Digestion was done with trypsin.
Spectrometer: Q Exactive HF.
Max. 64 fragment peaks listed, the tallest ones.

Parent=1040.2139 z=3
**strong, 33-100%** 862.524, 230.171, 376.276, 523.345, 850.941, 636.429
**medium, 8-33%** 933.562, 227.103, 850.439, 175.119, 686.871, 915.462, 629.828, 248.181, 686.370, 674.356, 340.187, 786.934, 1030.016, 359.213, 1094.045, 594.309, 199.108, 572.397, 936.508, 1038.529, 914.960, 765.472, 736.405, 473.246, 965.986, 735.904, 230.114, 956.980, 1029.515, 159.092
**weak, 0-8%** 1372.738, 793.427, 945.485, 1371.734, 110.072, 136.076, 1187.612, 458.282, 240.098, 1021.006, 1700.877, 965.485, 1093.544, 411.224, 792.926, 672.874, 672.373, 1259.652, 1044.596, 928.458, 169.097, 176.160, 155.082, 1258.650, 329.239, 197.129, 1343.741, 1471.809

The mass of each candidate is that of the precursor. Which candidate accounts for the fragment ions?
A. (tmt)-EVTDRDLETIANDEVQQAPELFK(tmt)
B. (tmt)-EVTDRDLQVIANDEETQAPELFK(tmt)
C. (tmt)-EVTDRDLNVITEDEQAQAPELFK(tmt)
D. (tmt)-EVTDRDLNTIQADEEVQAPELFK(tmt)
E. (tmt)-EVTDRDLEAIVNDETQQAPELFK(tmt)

Choose E, (tmt)-EVTDRDLEAIVNDETQQAPELFK(tmt). Series b and y, matched ions: 16 for A, 13 for B, 13 for C, 17 for D and 24 for E.

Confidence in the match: confident
Fragment matches: 376.276: y1 | 523.345: y2 | 636.429: y3 | 765.472: y4 | 862.524: y5 | 933.562: y6 | 359.213: b1 | 458.282: b2 | 674.356: b4 | 945.485: b6 | 473.246: b6++ | 1187.612: b8 | 594.309: b8++ | 1258.650: b9 | 629.828: b9++ | 1371.734: b10 | 686.370: b10++ | 735.904: b11++ | 792.926: b12++ | 850.439: b13++ | 914.960: b14++ | 965.485: b15++ | 1029.515: b16++ | 1093.544: b17++ | 1044.596: y7-NH3 | 928.458: b6-NH3 | 956.980: b15-NH3++ | 1021.006: b16-NH3++ | 1343.741: a10 | 169.097: int AP | 199.108: int PE-CO | 227.103: int PE | 230.114: int TQ | 340.187: int PEL | 411.224: int APEL | 230.171: cleaved tag | 686.871: b10++ iso1 | 736.405: b11++ iso1 | 793.427: b12++ iso1 | 850.941: b13++ iso1 | 915.462: b14++ iso1 | 965.986: b15++ iso1 | 1030.016: b16++ iso1 | 1094.045: b17++ iso1 | 1259.652: b9 iso1 | 1372.738: b10 iso1